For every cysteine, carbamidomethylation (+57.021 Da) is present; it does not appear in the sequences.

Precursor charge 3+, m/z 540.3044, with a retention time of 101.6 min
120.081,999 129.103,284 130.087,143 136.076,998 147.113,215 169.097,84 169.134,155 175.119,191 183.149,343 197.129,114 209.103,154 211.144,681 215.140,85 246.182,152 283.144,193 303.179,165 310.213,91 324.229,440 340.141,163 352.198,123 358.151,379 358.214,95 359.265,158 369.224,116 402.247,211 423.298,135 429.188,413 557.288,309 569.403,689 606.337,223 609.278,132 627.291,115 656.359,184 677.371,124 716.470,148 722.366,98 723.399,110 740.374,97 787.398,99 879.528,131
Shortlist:
#1 GYHAPTIYFPLIVK [99%]
Mods: none | Theoretical neutral mass: 1617.8919 Da | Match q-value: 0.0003 | Precursor neutral mass: 1617.891 Da | Order taken from the database: G1-H3, P5-T6, P10-L11
Labelled peaks: immonium F (120.081), y1-H2O (129.103), y1-NH3 (130.087), immonium Y (136.076), y1 (147.113), int AP (169.097), int PL-CO (183.149), int TI-H2O (197.129), int HA (209.103), int PL (211.144), int TI (215.140), y2 (246.182), int PLI (324.229), b3-H2O (340.141), b3 (358.151), int FPL (358.214), y3 (359.265), int PLIV (423.298), b4 (429.188), y5 (569.403), b6-H2O (609.278), b6 (627.291), y6 (716.470), b7-H2O (722.366), b7 (740.374), y7 (879.528)

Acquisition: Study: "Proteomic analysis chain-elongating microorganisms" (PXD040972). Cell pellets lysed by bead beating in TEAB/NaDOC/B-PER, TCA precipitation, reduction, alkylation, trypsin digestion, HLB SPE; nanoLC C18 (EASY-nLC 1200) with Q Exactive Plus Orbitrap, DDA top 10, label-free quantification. Peptides were produced with trypsin as the protease. For these spectra the fragmentation method was HCD.